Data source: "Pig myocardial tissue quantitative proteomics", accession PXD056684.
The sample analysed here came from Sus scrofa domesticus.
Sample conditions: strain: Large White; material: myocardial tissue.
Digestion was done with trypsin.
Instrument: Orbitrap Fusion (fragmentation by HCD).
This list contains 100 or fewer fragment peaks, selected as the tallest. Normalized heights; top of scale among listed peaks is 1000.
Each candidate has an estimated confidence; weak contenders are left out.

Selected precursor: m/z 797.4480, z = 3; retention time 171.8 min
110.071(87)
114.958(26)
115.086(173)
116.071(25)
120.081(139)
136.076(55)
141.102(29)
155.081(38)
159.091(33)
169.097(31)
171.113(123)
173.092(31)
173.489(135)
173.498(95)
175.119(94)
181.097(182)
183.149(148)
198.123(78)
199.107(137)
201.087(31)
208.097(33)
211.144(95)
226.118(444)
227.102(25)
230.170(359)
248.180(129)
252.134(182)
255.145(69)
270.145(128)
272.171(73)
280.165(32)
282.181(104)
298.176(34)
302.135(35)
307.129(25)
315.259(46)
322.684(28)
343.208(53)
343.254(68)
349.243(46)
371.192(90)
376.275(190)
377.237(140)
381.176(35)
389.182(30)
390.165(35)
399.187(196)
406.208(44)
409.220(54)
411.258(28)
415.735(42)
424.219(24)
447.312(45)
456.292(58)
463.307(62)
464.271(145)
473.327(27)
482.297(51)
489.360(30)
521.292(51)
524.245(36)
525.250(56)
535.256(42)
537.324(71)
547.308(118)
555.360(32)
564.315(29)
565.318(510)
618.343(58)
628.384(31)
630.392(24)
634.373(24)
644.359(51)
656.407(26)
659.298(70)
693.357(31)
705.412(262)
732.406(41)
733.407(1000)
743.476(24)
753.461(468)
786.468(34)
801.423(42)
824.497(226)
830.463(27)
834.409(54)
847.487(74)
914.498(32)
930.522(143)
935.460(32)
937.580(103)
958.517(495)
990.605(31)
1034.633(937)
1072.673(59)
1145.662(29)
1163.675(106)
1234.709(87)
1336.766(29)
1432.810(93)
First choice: [TMT6plex]-FSTPAPQPTAEPLAPTVLAPR - very high
Modifications: a TMT 6/10/11-plex tag on the N-terminus; Elemental formula: C107[13C]4H177N26[15N]O31; Calculated monoisotopic mass: 2389.3208 Da; Share of listed intensity explained: 76%; Order not shown by the fragments: P4-A5, P8-T9
Fragment ions: {"y1": 175.119, "y2": 272.171, "y3": 343.208, "y4": 456.292, "y5": 555.360, "y6": 656.407, "y7": 753.461, "y8": 824.497, "y9": 937.580, "y10": 1034.633, "y11": 1163.675, "y12": 1234.709, "y14": 1432.810, "b1": 377.237, "b2": 464.271, "b3": 565.318, "b5": 733.407, "b6": 830.463, "b7": 958.517, "y2-NH3": 255.145, "y11-H2O": 1145.662, "b3-H2O": 547.308, "b4-H2O": 644.359, "a1": 349.243, "a3": 537.324, "a5": 705.412, "a7": 930.522, "internal PA-CO": 141.102, "internal TA-H2O": 155.081, "internal PA": 169.097, "internal TP-CO": 171.113, "internal TA": 173.092, "internal TP-H2O": 181.097, "internal PL-CO": 183.149, "internal PQ-CO": 198.123, "internal TP": 199.107, "internal AE": 201.087, "internal PL": 211.144, "internal PQ": 226.118, "internal EP": 227.102, "internal TPA-H2O": 252.134, "internal TPA": 270.145, "internal PTV-H2O": 280.165, "internal PLA": 282.181, "internal PTV": 298.176, "internal TAE": 302.135, "internal PTAE": 399.187, "internal PTVL": 411.258, "internal PQPT": 424.219, "internal PTVLA": 482.297, "imm(F)": 120.081, "whole tag": 230.170}